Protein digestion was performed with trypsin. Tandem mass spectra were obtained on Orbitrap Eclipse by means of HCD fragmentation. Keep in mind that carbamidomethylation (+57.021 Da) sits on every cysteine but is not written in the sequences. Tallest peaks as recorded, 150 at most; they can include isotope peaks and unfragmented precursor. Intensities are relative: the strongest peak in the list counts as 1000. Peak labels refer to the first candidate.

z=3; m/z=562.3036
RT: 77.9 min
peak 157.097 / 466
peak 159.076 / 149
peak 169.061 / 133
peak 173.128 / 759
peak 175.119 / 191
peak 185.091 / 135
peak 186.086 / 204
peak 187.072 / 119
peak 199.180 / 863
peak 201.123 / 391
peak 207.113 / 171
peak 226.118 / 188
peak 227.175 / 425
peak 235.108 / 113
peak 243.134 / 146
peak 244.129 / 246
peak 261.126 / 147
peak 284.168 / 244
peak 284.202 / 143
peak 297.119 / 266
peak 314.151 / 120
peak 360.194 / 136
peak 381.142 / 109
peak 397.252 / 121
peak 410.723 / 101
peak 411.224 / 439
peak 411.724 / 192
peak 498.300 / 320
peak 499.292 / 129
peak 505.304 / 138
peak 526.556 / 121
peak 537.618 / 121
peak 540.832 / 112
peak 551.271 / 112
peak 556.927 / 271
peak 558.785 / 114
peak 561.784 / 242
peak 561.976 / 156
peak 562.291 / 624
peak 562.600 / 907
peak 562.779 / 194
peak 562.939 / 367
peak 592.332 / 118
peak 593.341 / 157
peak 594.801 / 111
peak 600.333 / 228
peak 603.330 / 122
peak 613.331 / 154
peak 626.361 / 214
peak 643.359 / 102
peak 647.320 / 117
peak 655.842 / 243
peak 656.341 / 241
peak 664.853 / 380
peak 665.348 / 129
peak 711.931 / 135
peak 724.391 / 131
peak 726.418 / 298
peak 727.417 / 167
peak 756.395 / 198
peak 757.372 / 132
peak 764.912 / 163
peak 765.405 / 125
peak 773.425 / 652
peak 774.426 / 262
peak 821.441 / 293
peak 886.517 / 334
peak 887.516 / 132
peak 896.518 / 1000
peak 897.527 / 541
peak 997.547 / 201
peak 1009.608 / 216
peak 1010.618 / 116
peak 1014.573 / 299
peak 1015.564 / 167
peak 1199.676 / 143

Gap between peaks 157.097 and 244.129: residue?
The residue matching the gap of 87.032 is serine (S), residue mass 87.032.

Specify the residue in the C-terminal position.
K, lysine.

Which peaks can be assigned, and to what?
* 284.17 = y2
* 397.25 = y3
* 498.30 = y4
* 626.36 = y5
* 773.43 = y6
* 886.52 = y7
* 1014.57 = y8
* 1199.68 = y10
* 600.33 = y10^2+
* 664.85 = y11^2+
* 764.91 = y13^2+
* 157.10 = b2
* 244.13 = b3
* 756.40 = y6-NH3
* 997.55 = y8-NH3
* 655.84 = y11-H2O^2+
* 226.12 = b3-H2O
* 656.34 = y11-H2O^2+ isotope
* 774.43 = y6 isotope
* 887.52 = y7 isotope

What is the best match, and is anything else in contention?
GVSLEGQQLFQTIHK
Certainty: 99%

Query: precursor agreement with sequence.
m/z (calc) = 562.3054; error = -3.2 ppm.

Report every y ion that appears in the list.
y2, y3, y4, y5, y6, y7, y8, y10, y11 and y13.

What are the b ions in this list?
b2 and b3.

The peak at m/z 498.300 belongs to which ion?
That peak, m/z 498.300, is y4: the last 4 residues (TIHK), charge 1+.